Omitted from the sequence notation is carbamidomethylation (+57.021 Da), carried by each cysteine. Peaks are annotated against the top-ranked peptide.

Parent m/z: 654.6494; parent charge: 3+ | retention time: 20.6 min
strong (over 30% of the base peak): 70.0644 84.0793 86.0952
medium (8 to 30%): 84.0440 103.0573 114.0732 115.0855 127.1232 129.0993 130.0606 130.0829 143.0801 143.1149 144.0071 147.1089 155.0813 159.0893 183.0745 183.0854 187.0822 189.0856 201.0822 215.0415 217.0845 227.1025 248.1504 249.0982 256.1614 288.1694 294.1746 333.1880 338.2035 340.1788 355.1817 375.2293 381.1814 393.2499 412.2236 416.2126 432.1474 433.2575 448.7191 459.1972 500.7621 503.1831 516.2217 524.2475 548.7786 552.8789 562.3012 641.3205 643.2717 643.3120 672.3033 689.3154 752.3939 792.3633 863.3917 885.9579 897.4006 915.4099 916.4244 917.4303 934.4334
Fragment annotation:
y1 +K	147.1089
y2 +W	333.1880
y6	792.3633
y7 +A	863.3917
y8 +A	934.4334
b2 +EA	201.0822
b4 +SK	416.2126
b6 +WS	689.3154
b8 +PE	915.4099
y1-H2O	129.0993
y1-NH3	130.0829
y8-H2O	916.4244
b2-H2O	183.0745
b8-H2O	897.4006
internal LAA	256.1614
internal AACE	432.1474
Imm-P	70.0644
Imm-E-H2O	84.0440
Imm-K-NH3	84.0793
Imm-L/I	86.0952
Imm-W	159.0893
y8-H2O iso1	917.4303
First choice: EASKWSPELAAACEVWK (confidence 90%)
Mods: only the fixed ones | Chemical formula: C88H132N22O27S | Matched intensity: 50% | Cleavages seen: 9 of 16 | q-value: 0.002 | Measured neutral mass: 1960.926 Da | Stretches of unproven order: E1-A2, S3-K4, W5-S6, P7-E8, A12-V15

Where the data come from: The peptides come from proteins digested with trypsin. Mass spectrometer: 6540 Q-TOF LC/MS.